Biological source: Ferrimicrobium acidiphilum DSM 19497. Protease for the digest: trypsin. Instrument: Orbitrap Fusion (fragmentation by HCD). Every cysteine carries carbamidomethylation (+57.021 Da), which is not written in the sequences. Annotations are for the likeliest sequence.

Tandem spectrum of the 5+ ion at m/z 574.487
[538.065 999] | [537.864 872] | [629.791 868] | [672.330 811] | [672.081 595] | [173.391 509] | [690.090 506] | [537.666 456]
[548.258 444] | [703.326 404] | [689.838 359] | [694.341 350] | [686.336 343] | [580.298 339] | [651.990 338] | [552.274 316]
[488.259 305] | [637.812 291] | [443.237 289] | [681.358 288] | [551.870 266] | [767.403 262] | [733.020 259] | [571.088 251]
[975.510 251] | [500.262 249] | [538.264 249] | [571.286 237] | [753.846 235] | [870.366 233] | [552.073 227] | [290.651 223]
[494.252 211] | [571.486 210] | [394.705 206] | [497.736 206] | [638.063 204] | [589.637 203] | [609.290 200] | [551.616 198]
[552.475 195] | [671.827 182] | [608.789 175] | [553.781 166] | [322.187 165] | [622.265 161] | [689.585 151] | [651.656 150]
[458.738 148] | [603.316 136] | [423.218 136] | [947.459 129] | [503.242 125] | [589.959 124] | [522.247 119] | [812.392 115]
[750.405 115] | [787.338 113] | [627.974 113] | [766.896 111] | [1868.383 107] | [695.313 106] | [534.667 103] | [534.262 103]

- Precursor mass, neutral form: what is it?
  From (m/z − 1.00728) × 5 we get 2867.399 Da.

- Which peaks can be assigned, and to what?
  y5 443.237
y6 +H 580.298
y6++ 290.651
y8 +GI 750.405
y10 +PQ 975.510
y10++ 488.259
y11++ +M 553.781
y12++ +V 603.316
y14++ +GV 681.358
y15+++ +H 500.262
y17+++ +PG 551.616
y18+++ +N 589.637
y19+++ +D 627.974
y20+++ +A 651.656
y22+++ +GA 694.341
y27^5 537.666
y28^5 +A 551.870
b3 +IAH 322.187
b7++ 394.705
b8++ +G 423.218
b9++ +A 458.738
b10++ +A 494.252
b12++ +DN 608.789
b15+++ +PGH 503.242
b16+++ +G 522.247
b19++ +VVM 947.459
parent-NH3^5 571.088
y27^5 isotope 537.864
y27^5 2nd isotope 538.065
y27^5 3rd isotope 538.264
y28^5 isotope 552.073
y28^5 2nd isotope 552.274
y28^5 3rd isotope 552.475
parent-NH3^5 isotope 571.286
parent-NH3^5 2nd isotope 571.486
b12++ isotope 609.290
y20+++ isotope 651.990

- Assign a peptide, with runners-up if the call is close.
  IAHLTHDGAADNPGHGVVMPQGIHGGPGR (secure)